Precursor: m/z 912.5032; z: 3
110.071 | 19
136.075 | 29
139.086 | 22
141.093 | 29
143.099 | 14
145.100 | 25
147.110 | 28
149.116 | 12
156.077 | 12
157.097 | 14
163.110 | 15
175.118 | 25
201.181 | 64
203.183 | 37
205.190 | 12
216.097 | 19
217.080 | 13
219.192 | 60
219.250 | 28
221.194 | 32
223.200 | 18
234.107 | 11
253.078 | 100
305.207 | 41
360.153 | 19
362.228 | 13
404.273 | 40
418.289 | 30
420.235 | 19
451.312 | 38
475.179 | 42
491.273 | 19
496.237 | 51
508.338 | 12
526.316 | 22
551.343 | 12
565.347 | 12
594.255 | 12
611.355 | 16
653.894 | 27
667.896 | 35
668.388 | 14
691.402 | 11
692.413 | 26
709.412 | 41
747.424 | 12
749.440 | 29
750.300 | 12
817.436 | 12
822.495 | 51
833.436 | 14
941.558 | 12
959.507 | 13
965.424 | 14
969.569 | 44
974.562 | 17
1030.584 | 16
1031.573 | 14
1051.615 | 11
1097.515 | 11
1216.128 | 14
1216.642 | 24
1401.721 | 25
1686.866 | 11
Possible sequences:
  (+304.21)-GEAGK(+304.21)P(+15.99)GIP(+15.99)GEAGPQGPSGK(+304.21) (75%)
  something unlisted (25%)
Precursor neutral mass: 2734.488 Da
Ions assigned:
110.071 | 19 [unknown]
136.075 | 29 [unknown]
139.086 | 22 [unknown]
141.093 | 29 [unknown]
143.099 | 14 [unknown]
145.100 | 25 [unknown]
147.110 | 28 [unknown]
149.116 | 12 [unknown]
156.077 | 12 [unknown]
157.097 | 14 [unknown]
163.110 | 15 [unknown]
175.118 | 25 [unknown]
201.181 | 64 [unknown]
203.183 | 37 [unknown]
205.190 | 12 [unknown]
216.097 | 19 [unknown]
217.080 | 13 [unknown]
219.192 | 60 [unknown]
219.250 | 28 [unknown]
221.194 | 32 [unknown]
223.200 | 18 [unknown]
234.107 | 11 [unknown]
253.078 | 100 [unknown]
305.207 | 41 [unknown]
360.153 | 19 [unknown]
362.228 | 13 [b1]
404.273 | 40 [unknown]
418.289 | 30 [unknown]
420.235 | 19 [unknown]
451.312 | 38 [y1]
475.179 | 42 [unknown]
491.273 | 19 [b2]
496.237 | 51 [unknown]
508.338 | 12 [y2]
526.316 | 22 [b5++]
551.343 | 12 [unknown]
565.347 | 12 [unknown]
594.255 | 12 [unknown]
611.355 | 16 [b7++]
653.894 | 27 [unknown]
667.896 | 35 [b8++]
668.388 | 14 [unknown]
691.402 | 11 [unknown]
692.413 | 26 [y4]
709.412 | 41 [unknown]
747.424 | 12 [unknown]
749.440 | 29 [y5]
750.300 | 12 [unknown]
817.436 | 12 [b11++]
822.495 | 51 [unknown]
833.436 | 14 [unknown]
941.558 | 12 [unknown]
959.507 | 13 [unknown]
965.424 | 14 [unknown]
969.569 | 44 [unknown]
974.562 | 17 [y7]
1030.584 | 16 [unknown]
1031.573 | 14 [y8]
1051.615 | 11 [b5]
1097.515 | 11 [unknown]
1216.128 | 14 [unknown]
1216.642 | 24 [unknown]
1401.721 | 25 [y12]
1686.866 | 11 [unknown]

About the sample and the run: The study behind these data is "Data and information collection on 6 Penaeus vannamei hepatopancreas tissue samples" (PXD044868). The sample was obtained from Penaeus vannamei. Sample details: material: hepatopancreas; treatment: white spot syndrome virus infection; time: 12 h post infection. Proteins were digested with trypsin. Mass spectrometer used: Q Exactive HF.